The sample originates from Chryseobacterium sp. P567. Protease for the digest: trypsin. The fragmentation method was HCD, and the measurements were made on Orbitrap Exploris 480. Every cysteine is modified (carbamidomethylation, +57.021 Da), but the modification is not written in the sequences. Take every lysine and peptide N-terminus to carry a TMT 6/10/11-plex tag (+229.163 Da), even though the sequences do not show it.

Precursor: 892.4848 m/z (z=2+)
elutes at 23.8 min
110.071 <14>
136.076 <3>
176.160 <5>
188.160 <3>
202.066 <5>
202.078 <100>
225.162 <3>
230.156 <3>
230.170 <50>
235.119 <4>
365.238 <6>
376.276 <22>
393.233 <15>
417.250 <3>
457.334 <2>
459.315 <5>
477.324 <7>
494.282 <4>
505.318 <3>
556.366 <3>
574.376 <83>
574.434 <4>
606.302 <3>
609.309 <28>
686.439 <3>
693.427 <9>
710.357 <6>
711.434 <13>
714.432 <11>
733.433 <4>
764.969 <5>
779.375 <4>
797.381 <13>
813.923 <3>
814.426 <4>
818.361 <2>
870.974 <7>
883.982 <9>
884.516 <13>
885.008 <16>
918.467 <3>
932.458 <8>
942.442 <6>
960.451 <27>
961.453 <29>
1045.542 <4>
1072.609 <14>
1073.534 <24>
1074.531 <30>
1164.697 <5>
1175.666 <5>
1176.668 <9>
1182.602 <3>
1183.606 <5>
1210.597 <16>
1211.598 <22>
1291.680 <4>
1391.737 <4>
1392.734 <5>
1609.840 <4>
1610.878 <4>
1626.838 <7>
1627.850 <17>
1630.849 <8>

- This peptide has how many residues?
  Residues: 11.

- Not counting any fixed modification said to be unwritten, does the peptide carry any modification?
  Negative.

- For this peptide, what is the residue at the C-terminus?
  Residue: lysine (K).

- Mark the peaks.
  y_1 +K	376.276
y_2 +T	477.324
y_3 +P	574.376
y_4 +H	711.434
y_8	1175.666
y_10 +TD	1391.737
b_1 +Y	393.233
b_2 +T	494.282
b_3 +D	609.309
b_4 +T	710.357
b_5 +S	797.381
b_6 +Y	960.451
b_7 +I	1073.534
b_8 +H	1210.597
y_2-H2O	459.315
y_3-H2O	556.366
y_4-H2O	693.427
b_5-H2O	779.375
b_6-H2O	942.442
a_1	365.238
a_6	932.458
a_7	1045.542
a_8	1182.602
int(HP)	235.119
H immonium	110.071
Y immonium	136.076
intact tag	230.170
b_6 M+1	961.453
b_7 M+1	1074.531
b_8 M+1	1211.598
y_10 M+1	1392.734

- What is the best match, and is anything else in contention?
  YTDTSYIHPTK
Estimated probability: 0.99

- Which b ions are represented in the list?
  b1, b2, b3, b4, b5, b6, b7 and b8.

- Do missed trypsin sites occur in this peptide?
  There are none.